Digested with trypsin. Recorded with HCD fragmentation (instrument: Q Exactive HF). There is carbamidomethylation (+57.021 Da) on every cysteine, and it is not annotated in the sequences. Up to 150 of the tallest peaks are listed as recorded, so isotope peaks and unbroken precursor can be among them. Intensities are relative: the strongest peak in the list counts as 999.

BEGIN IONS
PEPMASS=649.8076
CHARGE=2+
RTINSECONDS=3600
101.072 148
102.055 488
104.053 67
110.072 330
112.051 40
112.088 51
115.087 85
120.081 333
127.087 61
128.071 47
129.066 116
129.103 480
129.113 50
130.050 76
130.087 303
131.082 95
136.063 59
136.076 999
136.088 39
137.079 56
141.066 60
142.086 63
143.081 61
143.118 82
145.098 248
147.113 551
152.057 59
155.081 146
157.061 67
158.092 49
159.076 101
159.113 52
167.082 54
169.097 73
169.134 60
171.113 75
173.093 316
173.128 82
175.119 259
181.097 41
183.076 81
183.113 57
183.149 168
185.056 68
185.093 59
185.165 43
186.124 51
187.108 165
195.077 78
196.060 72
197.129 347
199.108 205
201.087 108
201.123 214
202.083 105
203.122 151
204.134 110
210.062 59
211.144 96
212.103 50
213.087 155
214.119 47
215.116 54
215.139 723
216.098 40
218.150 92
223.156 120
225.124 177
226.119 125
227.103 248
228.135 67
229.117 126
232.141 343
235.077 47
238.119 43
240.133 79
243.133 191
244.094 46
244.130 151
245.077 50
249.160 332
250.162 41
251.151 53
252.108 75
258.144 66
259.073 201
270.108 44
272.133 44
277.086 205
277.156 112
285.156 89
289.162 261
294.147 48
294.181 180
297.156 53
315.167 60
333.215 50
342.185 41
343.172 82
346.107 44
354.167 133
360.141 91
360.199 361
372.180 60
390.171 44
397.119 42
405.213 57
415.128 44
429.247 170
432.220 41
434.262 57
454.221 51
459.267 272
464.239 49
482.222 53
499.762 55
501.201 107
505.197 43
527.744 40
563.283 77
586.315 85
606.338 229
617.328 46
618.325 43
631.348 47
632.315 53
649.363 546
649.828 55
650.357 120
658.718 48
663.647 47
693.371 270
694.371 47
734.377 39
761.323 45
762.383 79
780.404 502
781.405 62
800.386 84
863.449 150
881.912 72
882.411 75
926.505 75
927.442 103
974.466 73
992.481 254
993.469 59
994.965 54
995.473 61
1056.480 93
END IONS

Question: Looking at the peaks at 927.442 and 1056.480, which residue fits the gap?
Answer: The gap amounts to 129.038; the matching residue is glutamate (E) at residue mass 129.043.

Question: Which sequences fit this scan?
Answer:
1. EIEM(ox)SSFVQGR (0.99)

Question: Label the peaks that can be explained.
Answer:
| m/z | ion |
|---|---|
| 175.12 | y(1) +R |
| 232.14 | y(2) +G |
| 360.20 | y(3) +Q |
| 459.27 | y(4) +V |
| 606.34 | y(5) +F |
| 693.37 | y(6) +S |
| 780.40 | y(7) +S |
| 927.44 | y(8) +M(ox) |
| 1056.48 | y(9) +E |
| 243.13 | b(2) +EI |
| 372.18 | b(3) +E |
| 158.09 | y(1)-NH3 |
| 215.12 | y(2)-NH3 |
| 343.17 | y(3)-NH3 |
| 762.38 | y(7)-H2O |
| 992.48 | y(9)-CH4SO |
| 225.12 | b(2)-H2O |
| 354.17 | b(3)-H2O |
| 501.20 | b(4)-H2O |
| 102.06 | a(1) |
| 215.14 | a(2) |
| 285.16 | VQG internal |
| 390.17 | IEM(ox) internal |
| 101.07 | imm(Q) |
| 104.05 | imm(M) |
| 112.09 | imm(R-NH3) |
| 120.08 | imm(F) |
| 129.11 | imm(R) |
| 694.37 | y(6) 13C |
| 781.41 | y(7) 13C |

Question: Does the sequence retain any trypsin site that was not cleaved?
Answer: The peptide contains none.